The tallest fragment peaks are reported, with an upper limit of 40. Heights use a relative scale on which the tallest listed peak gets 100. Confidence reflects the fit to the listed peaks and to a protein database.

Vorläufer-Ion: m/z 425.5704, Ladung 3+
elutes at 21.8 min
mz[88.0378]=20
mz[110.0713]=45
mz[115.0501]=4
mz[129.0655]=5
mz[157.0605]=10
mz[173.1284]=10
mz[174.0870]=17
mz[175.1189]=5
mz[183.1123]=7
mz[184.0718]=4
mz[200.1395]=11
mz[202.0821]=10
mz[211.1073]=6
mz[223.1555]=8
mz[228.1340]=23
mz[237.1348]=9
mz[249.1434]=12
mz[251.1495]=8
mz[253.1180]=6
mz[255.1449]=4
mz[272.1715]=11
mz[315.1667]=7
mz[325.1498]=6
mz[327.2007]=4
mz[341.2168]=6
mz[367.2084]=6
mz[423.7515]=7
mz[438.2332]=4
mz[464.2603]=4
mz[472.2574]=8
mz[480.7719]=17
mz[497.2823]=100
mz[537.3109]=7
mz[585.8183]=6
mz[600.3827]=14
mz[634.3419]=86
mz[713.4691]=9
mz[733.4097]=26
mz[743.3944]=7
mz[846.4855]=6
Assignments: immonium H = 110.0713 | a2 = 174.0870 | y1 = 175.1189 | b2-H2O = 184.0718 | int. LN-CO = 200.1395 | b2 = 202.0821 | int. LN = 228.1340 | int. VH = 237.1348 | y4 2+ = 249.1434 | y2-NH3 = 255.1449 | y2 = 272.1715 | b3 = 315.1667 | int. NLV = 327.2007 | int. LNL = 341.2168 | y6 2+ = 367.2084 | y7 2+ = 423.7515 | int. NLVH = 464.2603 | y8-NH3 2+ = 472.2574 | y8 2+ = 480.7719 | y4 = 497.2823 | y9 2+ = 537.3109 | y5 = 634.3419 | y6 = 733.4097 | y7 = 846.4855
Proposed sequence: NSLNLVHPQPR
Reliability: 0.99
Formula: C55H91N19O16
Calculated mass: 1273.6891 Da
Share of listed intensity explained: 77%
Bond coverage: 8 of 10
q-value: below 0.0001
From protein: Uncharacterized protein (SMACR_07833, A0A8S8ZLC6)
Location: 1585-1595
Taxon: Sordaria macrospora
Precursor neutral mass: 1273.689 Da

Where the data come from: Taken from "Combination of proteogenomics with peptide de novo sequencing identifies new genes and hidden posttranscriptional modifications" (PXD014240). Organism(s): Sordaria macrospora. Conditions of this sample: strain: R19027 (wild type); genotype: wild type; genome: PRJNA391581; material: mycelium; time: 7 days; medium: BMM liquid medium; method: trypsin digestion, pH 8. Proteolysis: trypsin.